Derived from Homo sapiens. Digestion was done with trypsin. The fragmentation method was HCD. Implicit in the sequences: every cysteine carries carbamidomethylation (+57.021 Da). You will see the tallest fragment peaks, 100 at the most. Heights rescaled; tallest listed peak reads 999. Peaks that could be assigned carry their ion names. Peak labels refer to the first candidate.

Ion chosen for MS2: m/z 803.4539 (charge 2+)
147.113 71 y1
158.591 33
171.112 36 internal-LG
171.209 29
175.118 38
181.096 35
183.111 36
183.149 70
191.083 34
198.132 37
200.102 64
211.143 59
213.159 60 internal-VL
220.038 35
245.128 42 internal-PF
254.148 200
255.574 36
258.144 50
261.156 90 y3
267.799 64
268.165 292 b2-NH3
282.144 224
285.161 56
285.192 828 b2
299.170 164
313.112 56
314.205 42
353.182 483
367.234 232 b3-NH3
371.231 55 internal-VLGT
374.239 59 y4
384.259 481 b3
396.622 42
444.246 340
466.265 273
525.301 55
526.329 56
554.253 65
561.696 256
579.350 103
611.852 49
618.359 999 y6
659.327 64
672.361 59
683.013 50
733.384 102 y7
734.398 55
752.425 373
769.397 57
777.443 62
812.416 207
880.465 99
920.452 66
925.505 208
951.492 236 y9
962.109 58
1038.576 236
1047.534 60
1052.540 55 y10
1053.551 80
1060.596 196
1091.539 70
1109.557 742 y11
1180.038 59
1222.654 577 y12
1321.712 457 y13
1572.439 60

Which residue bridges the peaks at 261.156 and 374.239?
Measured gap 113.083 versus residue mass 113.084: a match to leucine or isoleucine (L/I).

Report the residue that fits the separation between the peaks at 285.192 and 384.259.
They sit 99.067 apart, and that matches valine (V) (residue mass 99.068).

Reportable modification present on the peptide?
Yes. Mods: carbamylation on the N-terminus.

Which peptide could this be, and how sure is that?
(+43.01)-LKVLGTAFDPFLGGK
Est. probability: 0.95

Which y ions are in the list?
y1, y3, y4, y6, y7, y9, y10, y11, y12 and y13.

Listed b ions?
b2 and b3.